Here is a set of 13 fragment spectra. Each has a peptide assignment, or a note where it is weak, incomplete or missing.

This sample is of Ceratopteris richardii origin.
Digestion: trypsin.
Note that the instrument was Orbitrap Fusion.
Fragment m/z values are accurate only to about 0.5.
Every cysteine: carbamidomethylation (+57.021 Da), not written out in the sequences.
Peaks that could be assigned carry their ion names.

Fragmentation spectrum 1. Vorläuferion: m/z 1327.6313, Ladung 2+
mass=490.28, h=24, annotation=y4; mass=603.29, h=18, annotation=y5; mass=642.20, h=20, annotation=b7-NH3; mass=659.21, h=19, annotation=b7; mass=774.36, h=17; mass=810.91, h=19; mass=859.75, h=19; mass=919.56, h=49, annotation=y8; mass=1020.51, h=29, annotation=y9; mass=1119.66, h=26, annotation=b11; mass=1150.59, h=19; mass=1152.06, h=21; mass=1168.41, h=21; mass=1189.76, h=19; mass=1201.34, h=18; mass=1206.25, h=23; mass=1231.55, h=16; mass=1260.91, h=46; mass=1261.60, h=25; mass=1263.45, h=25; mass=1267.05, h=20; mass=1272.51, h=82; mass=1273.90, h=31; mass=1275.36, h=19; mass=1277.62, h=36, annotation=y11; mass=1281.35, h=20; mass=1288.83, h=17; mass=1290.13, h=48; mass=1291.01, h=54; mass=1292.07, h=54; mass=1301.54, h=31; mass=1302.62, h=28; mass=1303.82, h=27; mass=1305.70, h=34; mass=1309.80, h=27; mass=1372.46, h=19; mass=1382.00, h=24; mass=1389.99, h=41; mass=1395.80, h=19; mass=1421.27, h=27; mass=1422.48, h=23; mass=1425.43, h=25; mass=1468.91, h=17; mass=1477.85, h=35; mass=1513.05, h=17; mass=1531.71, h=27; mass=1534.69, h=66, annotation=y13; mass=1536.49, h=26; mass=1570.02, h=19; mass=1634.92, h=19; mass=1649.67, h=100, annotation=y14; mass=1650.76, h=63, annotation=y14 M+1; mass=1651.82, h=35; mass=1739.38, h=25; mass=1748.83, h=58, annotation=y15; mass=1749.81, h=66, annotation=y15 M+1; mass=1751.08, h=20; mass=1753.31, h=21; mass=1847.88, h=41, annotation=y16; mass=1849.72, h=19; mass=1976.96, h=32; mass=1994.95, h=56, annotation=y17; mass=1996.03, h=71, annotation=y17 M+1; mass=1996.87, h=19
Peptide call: AESNGTVFVVDQEQETSQTILDDK via the M+1 peak 0.85

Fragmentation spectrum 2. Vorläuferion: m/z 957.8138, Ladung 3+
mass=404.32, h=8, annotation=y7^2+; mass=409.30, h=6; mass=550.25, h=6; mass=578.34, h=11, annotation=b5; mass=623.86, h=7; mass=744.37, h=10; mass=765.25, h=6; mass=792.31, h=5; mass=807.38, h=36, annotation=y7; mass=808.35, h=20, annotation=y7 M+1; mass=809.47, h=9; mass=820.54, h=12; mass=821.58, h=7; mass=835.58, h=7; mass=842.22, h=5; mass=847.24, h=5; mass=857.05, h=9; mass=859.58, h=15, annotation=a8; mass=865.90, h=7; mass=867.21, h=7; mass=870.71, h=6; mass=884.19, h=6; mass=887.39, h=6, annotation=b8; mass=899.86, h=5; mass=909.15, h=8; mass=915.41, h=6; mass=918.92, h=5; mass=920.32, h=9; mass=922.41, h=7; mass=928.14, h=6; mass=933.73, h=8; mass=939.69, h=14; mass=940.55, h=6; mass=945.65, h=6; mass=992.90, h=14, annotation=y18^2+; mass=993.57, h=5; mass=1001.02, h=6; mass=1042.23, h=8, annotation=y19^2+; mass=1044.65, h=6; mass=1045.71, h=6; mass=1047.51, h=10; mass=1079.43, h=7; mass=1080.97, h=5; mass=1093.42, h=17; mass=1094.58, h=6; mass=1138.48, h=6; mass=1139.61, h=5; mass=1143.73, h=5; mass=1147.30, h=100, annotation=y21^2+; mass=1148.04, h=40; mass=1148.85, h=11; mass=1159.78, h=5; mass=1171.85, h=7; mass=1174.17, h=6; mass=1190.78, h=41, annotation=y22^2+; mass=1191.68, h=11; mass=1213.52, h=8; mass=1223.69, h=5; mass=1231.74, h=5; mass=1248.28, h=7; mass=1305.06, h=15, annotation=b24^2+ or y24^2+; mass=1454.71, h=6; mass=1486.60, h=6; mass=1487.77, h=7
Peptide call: FDDLSPIVSVTSNFDDVLVPPDHVSR via the M+1 peak 0.90

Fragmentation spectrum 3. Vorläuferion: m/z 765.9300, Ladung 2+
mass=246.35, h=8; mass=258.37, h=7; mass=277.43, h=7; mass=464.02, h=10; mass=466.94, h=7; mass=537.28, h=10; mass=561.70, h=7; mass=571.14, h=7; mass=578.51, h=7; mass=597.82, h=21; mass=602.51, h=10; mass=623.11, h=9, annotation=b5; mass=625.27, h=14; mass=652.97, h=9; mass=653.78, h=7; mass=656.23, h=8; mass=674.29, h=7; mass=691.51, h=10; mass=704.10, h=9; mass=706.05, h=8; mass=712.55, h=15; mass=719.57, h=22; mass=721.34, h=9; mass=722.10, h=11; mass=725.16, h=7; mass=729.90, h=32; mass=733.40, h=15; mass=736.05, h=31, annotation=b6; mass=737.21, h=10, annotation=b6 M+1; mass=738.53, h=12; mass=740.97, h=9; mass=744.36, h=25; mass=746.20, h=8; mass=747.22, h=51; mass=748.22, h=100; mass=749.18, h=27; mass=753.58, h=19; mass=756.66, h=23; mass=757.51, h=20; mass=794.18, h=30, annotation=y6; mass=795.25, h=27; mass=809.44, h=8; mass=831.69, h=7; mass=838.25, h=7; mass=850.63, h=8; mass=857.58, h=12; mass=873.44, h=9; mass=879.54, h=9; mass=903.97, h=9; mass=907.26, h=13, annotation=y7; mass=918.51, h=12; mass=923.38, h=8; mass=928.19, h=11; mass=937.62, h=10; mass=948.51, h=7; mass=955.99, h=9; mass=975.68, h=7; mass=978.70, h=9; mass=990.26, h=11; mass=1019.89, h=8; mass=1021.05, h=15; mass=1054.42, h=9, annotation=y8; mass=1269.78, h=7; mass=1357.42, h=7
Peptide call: FLSQFLPVFYIR via the M+1 peak 0.45

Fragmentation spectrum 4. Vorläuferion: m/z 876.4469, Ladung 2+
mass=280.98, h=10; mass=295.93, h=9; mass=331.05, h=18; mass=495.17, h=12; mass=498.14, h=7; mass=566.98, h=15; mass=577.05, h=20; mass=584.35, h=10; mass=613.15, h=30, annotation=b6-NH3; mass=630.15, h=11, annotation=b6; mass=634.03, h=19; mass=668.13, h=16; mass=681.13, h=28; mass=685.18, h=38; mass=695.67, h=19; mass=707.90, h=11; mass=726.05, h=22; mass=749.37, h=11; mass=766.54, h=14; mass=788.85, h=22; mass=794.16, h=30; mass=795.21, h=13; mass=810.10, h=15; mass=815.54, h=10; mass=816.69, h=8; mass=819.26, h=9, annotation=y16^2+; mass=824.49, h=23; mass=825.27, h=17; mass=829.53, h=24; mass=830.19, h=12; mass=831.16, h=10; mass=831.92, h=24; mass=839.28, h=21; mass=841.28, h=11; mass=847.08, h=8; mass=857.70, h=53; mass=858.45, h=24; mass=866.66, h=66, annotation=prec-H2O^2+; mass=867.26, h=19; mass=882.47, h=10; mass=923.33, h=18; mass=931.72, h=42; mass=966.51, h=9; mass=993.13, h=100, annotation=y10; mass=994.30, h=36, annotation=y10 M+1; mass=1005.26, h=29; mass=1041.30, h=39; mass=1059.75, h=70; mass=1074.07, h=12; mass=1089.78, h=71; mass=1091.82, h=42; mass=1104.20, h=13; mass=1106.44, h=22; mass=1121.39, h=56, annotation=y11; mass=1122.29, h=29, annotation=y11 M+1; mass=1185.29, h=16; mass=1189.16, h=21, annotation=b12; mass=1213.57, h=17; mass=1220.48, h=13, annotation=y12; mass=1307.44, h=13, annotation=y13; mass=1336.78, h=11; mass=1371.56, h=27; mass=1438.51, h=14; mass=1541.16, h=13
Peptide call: LSNESVQASADSSSIKK via the M+1 peak 0.65

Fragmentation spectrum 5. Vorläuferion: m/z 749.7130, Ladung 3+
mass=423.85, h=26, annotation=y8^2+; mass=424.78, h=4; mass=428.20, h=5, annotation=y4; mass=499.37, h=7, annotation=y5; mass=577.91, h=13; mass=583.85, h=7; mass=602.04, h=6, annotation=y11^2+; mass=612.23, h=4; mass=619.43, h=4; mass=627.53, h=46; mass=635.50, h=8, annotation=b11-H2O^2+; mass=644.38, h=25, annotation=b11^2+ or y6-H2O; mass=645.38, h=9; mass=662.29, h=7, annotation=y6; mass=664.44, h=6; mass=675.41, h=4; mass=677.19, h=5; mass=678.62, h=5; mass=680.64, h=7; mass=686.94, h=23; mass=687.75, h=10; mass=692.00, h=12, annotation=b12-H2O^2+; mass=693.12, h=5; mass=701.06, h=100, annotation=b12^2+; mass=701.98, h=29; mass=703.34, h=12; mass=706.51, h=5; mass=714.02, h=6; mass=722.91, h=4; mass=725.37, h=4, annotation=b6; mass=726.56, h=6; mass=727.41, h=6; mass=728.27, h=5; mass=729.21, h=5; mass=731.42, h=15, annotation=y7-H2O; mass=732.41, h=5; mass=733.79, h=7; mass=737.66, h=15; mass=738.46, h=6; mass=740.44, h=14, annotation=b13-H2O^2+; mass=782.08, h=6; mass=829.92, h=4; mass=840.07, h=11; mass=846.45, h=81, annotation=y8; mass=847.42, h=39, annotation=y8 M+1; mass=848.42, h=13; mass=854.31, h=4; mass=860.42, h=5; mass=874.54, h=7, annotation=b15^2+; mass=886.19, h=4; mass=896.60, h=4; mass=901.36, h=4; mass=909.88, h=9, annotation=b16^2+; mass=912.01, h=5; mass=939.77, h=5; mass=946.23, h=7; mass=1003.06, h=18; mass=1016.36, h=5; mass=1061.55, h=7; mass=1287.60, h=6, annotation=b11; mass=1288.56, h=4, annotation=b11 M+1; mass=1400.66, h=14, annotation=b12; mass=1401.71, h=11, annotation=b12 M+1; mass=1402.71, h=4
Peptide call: LPFHMVDFGWGIPSYAGPVR via the M+1 peak 0.90

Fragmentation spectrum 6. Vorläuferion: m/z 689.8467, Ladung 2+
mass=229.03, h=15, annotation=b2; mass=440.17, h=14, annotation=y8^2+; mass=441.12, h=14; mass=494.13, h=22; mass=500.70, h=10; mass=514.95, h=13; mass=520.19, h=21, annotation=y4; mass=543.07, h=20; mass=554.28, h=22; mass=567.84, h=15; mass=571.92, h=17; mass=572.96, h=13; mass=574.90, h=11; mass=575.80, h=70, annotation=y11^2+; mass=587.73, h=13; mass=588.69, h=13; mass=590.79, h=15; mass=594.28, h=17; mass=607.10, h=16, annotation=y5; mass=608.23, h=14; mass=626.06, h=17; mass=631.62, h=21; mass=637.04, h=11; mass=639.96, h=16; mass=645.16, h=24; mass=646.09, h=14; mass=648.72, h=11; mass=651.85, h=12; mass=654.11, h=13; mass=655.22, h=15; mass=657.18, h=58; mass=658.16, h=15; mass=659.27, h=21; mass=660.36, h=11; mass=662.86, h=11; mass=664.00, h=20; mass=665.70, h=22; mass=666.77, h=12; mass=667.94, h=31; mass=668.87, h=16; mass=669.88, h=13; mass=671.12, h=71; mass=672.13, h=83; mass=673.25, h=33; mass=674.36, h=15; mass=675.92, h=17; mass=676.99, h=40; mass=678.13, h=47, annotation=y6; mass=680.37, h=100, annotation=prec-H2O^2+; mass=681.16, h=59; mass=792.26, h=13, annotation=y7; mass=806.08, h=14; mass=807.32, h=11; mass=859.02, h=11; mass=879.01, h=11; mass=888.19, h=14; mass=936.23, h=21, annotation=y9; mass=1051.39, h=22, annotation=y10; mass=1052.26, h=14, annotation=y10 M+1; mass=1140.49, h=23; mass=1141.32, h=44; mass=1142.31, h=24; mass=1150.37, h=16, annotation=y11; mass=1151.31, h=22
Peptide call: VEVN(deam)GSNASPLYK 0.99

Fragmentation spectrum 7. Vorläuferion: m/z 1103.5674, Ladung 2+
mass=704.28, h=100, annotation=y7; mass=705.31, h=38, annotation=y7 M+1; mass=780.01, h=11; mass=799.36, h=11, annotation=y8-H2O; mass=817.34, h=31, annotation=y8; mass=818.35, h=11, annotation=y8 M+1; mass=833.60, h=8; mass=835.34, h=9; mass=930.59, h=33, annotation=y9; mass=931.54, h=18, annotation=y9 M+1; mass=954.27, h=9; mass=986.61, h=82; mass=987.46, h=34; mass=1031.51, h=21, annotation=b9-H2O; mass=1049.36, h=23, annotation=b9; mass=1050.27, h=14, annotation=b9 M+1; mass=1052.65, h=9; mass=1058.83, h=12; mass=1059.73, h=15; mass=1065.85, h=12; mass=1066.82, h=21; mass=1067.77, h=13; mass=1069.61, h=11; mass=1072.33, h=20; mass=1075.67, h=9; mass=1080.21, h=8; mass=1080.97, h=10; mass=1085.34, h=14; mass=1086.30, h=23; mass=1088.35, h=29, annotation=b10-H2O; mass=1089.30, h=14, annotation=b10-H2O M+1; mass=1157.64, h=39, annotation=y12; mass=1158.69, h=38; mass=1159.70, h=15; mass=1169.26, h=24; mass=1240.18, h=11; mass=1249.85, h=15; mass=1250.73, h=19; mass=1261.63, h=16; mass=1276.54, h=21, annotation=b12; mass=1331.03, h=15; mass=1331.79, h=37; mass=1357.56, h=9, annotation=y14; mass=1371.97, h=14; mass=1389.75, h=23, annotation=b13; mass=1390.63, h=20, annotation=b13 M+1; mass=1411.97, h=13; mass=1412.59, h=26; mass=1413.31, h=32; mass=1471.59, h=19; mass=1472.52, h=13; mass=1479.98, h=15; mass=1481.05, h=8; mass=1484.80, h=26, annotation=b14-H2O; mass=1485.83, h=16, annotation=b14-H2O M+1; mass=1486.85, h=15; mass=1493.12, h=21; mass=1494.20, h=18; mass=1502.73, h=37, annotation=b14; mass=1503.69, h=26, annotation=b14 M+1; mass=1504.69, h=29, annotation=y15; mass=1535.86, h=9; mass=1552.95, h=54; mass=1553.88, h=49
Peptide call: IQTTEEM(ox)TVGGILLPSSAQSK 0.90

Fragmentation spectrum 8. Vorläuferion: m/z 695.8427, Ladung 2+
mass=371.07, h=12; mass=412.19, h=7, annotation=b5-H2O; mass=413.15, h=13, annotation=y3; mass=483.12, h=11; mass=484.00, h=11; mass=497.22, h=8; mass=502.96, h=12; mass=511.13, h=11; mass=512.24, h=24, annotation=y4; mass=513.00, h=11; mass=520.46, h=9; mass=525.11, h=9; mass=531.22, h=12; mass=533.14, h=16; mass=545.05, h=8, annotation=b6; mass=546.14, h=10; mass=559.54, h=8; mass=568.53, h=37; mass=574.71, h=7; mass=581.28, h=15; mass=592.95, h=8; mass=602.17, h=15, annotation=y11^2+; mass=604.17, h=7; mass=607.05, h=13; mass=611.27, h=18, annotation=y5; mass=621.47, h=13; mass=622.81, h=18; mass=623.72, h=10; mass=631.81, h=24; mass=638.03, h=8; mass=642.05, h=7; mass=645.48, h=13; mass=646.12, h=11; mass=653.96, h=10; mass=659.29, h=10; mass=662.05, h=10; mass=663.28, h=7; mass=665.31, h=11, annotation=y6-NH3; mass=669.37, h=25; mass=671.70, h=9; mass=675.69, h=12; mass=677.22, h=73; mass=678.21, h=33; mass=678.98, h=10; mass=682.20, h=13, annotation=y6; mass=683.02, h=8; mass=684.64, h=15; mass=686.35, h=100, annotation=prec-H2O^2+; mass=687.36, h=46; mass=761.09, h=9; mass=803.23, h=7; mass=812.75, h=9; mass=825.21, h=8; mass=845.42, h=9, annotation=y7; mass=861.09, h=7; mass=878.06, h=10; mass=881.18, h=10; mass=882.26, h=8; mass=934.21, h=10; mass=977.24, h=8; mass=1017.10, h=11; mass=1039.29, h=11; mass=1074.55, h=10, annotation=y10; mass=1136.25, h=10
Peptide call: VSEGGDYAVVTHR via the M+1 peak 0.99

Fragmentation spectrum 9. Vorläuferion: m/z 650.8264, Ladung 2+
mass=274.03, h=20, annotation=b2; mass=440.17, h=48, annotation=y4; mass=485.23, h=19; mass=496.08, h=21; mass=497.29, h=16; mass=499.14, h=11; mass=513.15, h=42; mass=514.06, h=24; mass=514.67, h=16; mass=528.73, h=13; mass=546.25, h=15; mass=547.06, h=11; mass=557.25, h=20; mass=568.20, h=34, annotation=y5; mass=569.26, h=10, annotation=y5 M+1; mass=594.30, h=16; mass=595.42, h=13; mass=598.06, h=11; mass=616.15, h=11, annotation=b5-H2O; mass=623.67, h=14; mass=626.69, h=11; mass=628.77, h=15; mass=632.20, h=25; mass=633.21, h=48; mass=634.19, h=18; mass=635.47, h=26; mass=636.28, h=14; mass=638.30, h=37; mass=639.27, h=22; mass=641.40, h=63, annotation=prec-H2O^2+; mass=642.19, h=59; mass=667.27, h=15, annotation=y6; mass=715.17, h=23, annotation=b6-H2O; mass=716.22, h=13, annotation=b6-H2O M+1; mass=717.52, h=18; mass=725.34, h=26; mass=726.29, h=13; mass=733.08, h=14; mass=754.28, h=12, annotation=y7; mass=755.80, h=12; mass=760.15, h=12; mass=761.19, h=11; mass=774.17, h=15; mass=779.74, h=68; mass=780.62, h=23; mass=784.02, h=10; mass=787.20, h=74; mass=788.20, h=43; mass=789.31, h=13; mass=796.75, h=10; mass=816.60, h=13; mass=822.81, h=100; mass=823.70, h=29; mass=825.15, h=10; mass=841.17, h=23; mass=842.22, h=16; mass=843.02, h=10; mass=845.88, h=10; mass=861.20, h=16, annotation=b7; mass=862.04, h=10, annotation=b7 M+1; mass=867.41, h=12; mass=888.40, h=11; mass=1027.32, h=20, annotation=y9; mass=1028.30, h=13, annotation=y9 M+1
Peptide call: SWWSSVQPAPR 0.99

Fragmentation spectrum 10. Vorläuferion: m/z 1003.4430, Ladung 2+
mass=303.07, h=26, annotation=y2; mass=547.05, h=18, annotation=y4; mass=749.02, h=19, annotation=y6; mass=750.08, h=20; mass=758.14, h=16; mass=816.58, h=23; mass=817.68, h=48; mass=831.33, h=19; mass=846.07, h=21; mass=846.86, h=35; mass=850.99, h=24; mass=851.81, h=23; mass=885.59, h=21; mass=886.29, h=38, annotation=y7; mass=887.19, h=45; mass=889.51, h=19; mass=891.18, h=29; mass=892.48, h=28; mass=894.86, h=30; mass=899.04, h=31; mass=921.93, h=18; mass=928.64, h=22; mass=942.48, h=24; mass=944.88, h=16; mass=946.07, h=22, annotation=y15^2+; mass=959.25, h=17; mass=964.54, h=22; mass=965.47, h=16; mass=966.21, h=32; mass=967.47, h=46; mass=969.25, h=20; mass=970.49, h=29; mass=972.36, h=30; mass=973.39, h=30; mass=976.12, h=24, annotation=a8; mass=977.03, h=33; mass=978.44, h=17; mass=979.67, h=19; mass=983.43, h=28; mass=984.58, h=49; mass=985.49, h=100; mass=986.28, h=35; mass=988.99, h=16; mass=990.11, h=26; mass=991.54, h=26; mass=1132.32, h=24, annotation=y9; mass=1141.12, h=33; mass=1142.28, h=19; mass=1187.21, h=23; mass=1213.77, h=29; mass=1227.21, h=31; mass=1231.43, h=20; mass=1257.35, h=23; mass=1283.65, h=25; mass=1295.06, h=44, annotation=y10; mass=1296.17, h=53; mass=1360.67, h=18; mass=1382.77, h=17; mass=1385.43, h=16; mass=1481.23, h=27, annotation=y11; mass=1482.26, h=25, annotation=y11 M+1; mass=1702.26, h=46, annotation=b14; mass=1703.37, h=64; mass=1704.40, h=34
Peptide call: LPLEAWYMDHSDEDQR via the M+1 peak 0.99

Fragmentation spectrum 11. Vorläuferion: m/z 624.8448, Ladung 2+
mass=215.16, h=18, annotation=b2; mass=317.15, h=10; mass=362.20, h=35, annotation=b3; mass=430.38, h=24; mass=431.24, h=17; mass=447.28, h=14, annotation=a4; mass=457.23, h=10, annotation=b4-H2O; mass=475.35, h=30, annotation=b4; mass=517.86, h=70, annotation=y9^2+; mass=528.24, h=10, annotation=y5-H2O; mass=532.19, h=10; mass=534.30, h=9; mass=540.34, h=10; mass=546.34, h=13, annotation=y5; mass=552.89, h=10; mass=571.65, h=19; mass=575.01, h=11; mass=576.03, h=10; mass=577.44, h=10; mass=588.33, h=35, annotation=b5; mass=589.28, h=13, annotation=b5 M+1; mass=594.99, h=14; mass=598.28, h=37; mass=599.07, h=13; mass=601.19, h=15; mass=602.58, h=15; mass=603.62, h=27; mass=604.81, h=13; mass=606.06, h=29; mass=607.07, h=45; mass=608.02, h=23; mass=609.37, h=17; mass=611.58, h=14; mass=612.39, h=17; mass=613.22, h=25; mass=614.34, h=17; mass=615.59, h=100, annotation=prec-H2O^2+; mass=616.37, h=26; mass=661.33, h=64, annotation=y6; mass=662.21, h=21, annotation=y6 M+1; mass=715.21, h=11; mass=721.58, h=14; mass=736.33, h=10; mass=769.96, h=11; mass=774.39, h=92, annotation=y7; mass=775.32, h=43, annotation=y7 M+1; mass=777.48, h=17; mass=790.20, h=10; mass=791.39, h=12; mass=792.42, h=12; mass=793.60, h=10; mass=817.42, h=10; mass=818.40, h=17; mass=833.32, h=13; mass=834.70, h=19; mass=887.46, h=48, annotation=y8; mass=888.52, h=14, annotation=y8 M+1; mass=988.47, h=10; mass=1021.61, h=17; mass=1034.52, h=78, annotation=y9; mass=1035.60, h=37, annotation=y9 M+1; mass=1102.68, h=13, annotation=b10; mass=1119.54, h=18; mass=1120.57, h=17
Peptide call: TLFIIN(deam)GVQDK 0.98

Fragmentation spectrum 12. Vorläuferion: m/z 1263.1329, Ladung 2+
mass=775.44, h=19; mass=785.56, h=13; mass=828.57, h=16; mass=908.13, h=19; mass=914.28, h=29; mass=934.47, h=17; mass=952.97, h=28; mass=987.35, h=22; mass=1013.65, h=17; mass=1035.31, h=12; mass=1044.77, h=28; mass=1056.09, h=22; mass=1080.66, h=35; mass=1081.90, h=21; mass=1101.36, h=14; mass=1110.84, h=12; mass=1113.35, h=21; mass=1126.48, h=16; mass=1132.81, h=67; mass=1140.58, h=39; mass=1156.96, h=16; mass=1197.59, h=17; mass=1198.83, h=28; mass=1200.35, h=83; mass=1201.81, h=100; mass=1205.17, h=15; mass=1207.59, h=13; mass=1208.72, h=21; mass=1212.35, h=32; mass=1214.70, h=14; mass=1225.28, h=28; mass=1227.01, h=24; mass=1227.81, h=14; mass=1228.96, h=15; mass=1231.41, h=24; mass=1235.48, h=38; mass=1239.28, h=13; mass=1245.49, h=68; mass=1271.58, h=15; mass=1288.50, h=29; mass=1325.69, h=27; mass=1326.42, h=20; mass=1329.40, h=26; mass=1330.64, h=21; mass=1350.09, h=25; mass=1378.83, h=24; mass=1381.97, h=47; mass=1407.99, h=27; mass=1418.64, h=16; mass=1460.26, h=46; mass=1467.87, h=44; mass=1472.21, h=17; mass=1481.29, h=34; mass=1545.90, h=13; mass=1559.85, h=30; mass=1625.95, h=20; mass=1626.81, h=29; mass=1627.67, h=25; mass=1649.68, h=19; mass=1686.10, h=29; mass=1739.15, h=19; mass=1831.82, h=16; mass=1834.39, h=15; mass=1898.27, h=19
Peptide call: unknown

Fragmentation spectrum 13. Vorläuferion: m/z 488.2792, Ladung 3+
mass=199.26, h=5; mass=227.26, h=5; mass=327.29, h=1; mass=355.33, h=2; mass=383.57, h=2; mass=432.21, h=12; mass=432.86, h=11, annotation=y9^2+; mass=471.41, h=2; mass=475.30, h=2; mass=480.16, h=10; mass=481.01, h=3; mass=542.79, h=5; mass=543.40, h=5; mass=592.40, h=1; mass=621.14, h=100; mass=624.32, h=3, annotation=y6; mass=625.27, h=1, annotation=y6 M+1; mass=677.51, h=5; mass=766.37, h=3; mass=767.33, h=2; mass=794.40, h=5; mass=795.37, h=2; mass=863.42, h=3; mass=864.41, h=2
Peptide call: RQLAQLGAASGVYK via the M+1 peak 0.45